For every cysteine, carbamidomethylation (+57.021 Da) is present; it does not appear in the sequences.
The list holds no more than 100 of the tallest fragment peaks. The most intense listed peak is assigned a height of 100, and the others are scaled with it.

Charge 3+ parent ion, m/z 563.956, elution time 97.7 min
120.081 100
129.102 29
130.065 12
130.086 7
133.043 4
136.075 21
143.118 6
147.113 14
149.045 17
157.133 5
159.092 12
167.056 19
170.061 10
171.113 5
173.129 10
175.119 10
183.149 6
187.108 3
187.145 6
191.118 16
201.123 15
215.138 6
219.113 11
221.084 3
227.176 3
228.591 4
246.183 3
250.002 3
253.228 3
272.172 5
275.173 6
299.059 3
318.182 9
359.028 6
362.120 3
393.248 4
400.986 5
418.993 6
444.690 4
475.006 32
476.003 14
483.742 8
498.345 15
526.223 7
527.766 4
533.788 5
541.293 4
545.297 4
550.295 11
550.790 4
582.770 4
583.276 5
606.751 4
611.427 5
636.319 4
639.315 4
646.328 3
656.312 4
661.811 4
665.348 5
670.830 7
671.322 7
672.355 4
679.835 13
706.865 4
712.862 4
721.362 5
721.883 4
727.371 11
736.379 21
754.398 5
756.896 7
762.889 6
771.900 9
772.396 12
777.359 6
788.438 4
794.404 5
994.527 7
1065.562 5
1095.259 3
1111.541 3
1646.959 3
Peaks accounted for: 120.08 imm(F), 136.08 imm(Y), 175.12 y1, 191.12 a2, 219.11 b2, 272.17 y2, 498.35 y4, 611.43 y5, 636.32 y11++, 670.83 y12-H2O++, 671.32 y12-NH3++, 679.84 y12++, 727.37 y13-H2O++, 736.38 y13++, 762.89 y14-H2O++, 771.90 y14++, 772.40 y14++ isotope
Top candidate: FALSGDSSLYILLPR plus a calcium ion in place of two protons (+37.947 Da), site not determined
ID confidence: 0.90
Protein: Serpin peptidase inhibitor, clade G (C1 inhibitor), member 1 (serping1, A0A8C4IUI1)
Measured neutral mass: 1688.846 Da

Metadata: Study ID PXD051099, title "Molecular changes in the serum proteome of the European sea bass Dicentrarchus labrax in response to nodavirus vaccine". The specimen is from Dicentrarchus labrax. Sample details: material: blood serum. The sample was digested using trypsin. Data were collected on Orbitrap Exploris 480.